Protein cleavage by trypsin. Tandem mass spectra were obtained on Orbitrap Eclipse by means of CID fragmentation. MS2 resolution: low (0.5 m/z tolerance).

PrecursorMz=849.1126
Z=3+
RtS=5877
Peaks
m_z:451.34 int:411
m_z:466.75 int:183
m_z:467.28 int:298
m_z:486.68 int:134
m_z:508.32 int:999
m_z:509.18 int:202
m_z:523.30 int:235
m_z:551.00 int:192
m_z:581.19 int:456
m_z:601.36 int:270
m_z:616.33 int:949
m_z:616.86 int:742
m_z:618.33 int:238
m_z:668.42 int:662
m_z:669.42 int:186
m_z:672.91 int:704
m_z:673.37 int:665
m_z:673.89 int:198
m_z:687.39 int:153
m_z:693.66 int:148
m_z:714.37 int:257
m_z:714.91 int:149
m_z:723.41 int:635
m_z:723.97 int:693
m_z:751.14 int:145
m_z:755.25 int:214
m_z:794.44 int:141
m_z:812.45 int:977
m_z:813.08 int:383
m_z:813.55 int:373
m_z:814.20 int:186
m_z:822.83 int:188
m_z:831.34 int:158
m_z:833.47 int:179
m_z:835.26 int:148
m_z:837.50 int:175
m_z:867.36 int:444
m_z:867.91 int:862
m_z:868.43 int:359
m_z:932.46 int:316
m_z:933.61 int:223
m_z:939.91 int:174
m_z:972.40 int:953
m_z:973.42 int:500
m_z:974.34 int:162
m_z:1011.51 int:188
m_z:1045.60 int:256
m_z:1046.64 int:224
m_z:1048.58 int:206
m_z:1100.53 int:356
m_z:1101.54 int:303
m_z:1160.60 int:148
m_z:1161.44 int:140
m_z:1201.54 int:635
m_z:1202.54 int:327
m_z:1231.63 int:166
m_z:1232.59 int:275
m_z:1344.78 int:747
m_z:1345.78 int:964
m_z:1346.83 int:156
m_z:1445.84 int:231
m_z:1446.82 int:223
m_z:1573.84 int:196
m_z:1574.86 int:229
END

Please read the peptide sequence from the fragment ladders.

For the precursor at m/z 849.1126 in charge state 3+, the neutral mass is 2544.316 Da.

The y-ion series, read from the C-terminus, with a start of 19.018 (water plus a proton):
y1 451.34: +432.32 = K(+304.21)
y2 508.32: +56.98 = G
y3 668.42: +160.10 = C(+57.02)
y5 812.45: +144.03 = a gap, perhaps G + S
y6 972.40: +159.95 = C(+57.02)
y7 1100.53: +128.13 = Q
y8 1201.54: +101.01 = T
Intact peptide (MH+) less the final y ion: 1343.78 = an open gap

The b-ion series, read from the N-terminus, with a start of 1.007 (one proton):
b? 618.33: +617.32 = an open gap
b? 833.47: +215.14 = a gap, perhaps N + T, or Q + S
b? 932.46: +98.99 = V
b? 1045.60: +113.14 = L/I
b? 1160.60: +115.00 = D
b? 1231.63: +71.03 = A
b? 1344.78: +113.15 = L/I
b? 1445.84: +101.06 = T
b? 1573.84: +128.00 = Q

The steps fix [617.32 Da][215.14 Da]VLDALTQC(cam)[144.03 Da]C(cam)GK(tmtpro), where a mass stands for residues that they leave open. I and L are not distinguished.

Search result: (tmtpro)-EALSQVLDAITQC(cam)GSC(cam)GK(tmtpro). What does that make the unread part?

(tmtpro)-EAL accounts for the 617.32 gap (calc. 617.371).
SQ accounts for the 215.14 gap (calc. 215.091).
GS accounts for the 144.03 gap (calc. 144.053).
Peptide mass: 2544.317 Da (calculated).

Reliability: 99%
Ions assigned: 451.34 -> y1, 466.75 -> b6 2+, 486.68 -> y6 2+, 508.32 -> y2, 509.18 -> y2 isotope, 523.30 -> b7 2+, 551.00 -> y7 2+, 601.36 -> y8 2+ or b3-NH3, 616.33 -> b9 2+, 618.33 -> b3, 668.42 -> y3, 669.42 -> y3 isotope, 672.91 -> b10 2+, 687.39 -> b4-H2O, 693.66 -> y10 2+, 714.37 -> b11-H2O 2+, 723.41 -> b11 2+, 751.14 -> y11 2+, 794.44 -> y5-H2O, 812.45 -> y5, 833.47 -> b5, 867.91 -> b13 2+, 932.46 -> b6, 933.61 -> b6 isotope, 939.91 -> b15 2+, 972.40 -> y6, 973.42 -> y6 isotope, 1045.60 -> b7, 1100.53 -> y7, 1101.54 -> y7 isotope, 1160.60 -> b8, 1201.54 -> y8, 1202.54 -> y8 isotope, 1231.63 -> b9, 1344.78 -> b10, 1445.84 -> b11, 1446.82 -> b11 isotope, 1573.84 -> b12, 1574.86 -> b12 isotope